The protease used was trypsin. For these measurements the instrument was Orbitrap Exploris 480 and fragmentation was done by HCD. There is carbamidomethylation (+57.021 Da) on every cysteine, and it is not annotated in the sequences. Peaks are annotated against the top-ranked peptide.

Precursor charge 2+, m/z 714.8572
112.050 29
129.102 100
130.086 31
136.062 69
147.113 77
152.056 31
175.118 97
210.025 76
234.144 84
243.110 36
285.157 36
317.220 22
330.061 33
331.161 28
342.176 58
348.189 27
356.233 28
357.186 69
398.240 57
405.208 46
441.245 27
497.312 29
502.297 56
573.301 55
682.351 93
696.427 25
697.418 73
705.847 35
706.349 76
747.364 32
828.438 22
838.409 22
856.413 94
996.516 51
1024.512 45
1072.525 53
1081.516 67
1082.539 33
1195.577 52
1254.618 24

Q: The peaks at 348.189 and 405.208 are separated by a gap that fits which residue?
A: The match is glycine (G): gap 57.019, residue mass 57.021.

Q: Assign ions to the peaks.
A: 129.102 -> y1-H2O; 130.086 -> y1-NH3; 147.113 -> y1; 234.144 -> y2; 243.110 -> int. AGN; 331.161 -> y3-NH3; 348.189 -> y3; 357.186 -> b3; 405.208 -> y4; 573.301 -> y6; 682.351 -> b6; 705.847 -> precursor-H2O^2; 706.349 -> precursor-NH3^2; 747.364 -> y8; 838.409 -> b8-H2O; 856.413 -> b8; 1024.512 -> b10; 1072.525 -> y11; 1081.516 -> b11; 1195.577 -> b12

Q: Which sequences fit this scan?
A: AERPIDSSPAGNSK
Match probability: 0.99
Next best: none